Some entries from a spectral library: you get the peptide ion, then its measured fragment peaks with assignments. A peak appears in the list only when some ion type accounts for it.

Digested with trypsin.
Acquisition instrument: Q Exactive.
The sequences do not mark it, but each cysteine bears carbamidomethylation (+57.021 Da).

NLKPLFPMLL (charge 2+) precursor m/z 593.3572
• 84.081 8 imm. K-17
• 86.097 100 imm. L/I
• 120.081 33 imm. F
• 132.102 9 y1
• 183.150 2 internal PL-28
• 200.140 18 a2
• 201.106 8 internal PM-28
• 211.143 2 internal PL
• 228.135 6 b2
• 229.100 13 internal PM
• 245.133 2 internal ML
• 245.186 26 y2
• 342.185 8 internal PML
• 356.231 2 b3
• 357.221 2 b6(2+)
• 358.213 6 internal PLF
• 405.747 18 b7(2+)
• 473.280 11 y4
• 586.309 9 internal PLFPM
• 713.436 47 b6
• 941.531 26 b8
• 958.578 3 y8
• 1054.609 2 b9
P(correct): 98%

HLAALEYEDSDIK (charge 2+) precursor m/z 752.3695
• 110.072 76 imm. H
• 129.102 36 y1-18
• 130.087 18 y1-17
• 136.076 17 imm. Y
• 147.113 29 y1
• 223.156 62 a2
• 251.151 100 b2
• 260.197 23 y2
• 304.177 16 b3-18
• 322.188 6 b3
• 393.224 14 b4
• 462.256 8 y4
• 506.309 14 b5
• 577.282 6 y5
• 635.347 6 b6
• 743.363 6 precursor-18(2+)
• 998.422 14 y8
• 1111.510 15 y9
• 1182.550 15 y10
• 1244.530 22 b11
• 1253.589 64 y11
• 1366.658 7 y12
P(correct): 99%

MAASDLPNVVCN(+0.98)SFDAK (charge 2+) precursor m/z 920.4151
• 175.090 7 a2
• 203.085 17 b2
• 212.103 6 internal PN
• 218.151 7 y2
• 274.122 9 b3
• 311.172 7 internal PNV
• 333.179 3 y3
• 345.141 6 internal AASD
• 387.186 9 internal ASDL
• 410.241 4 internal PNVV
• 458.169 9 b5-18
• 476.182 18 b5
• 480.251 4 y4
• 561.273 9 a6
• 567.279 18 y5
• 571.256 8 b6-18
• 589.266 13 b6
• 626.290 11 y11(2+)
• 682.306 15 y6
• 685.297 5 internal PNVVCN(+0.98)
• 842.336 26 y7
• 941.405 23 y8
• 1040.474 6 y9
• 1154.521 8 y10
• 1233.564 5 y11-18
• 1234.558 5 y11-18+i
• 1251.570 100 y11
• 1364.657 7 y12
• 1365.656 8 y12+i
• 1479.679 6 y13
• 1566.714 6 y14
P(correct): 99%

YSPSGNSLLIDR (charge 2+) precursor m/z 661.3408
• 136.076 57 imm. Y
• 175.119 24 y1
• 223.107 21 a2
• 251.104 9 b2
• 290.146 5 y2
• 315.166 5 internal NSL
• 516.315 7 y4
• 536.295 100 y10(2+)
• 579.807 6 y11(2+)
• 716.431 6 y6
• 887.493 21 y8
• 974.520 24 y9
• 1071.577 24 y10
P(correct): 99%